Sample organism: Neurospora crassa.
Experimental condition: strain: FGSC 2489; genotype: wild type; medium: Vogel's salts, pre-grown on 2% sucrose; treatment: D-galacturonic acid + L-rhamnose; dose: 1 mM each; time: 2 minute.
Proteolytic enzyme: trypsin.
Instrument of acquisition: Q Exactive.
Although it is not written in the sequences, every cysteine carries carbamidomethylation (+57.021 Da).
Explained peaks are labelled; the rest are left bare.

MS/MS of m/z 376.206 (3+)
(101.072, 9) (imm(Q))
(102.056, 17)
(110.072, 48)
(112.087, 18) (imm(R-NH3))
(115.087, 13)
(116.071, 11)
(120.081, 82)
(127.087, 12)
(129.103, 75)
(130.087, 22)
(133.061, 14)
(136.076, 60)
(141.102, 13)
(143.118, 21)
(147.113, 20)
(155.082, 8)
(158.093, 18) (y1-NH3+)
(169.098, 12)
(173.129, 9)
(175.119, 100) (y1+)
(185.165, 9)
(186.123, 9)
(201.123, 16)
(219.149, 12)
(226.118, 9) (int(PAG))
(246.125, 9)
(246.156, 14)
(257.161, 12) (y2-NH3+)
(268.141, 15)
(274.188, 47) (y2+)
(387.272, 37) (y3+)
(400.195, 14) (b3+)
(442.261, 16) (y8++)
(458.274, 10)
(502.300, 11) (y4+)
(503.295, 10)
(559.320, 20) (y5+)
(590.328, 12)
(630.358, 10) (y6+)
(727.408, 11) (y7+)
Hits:
- DQRPAGDIVR | 0.90
Calculated mass: 1125.5891 Da
Explained intensity: 38%
Cleavages seen: 8 of 9
From protein: Nitronate monooxygenase (ncd-2, Q01284)
Protein's organism: Neurospora crassa
Stretches of unproven order: D1-Q2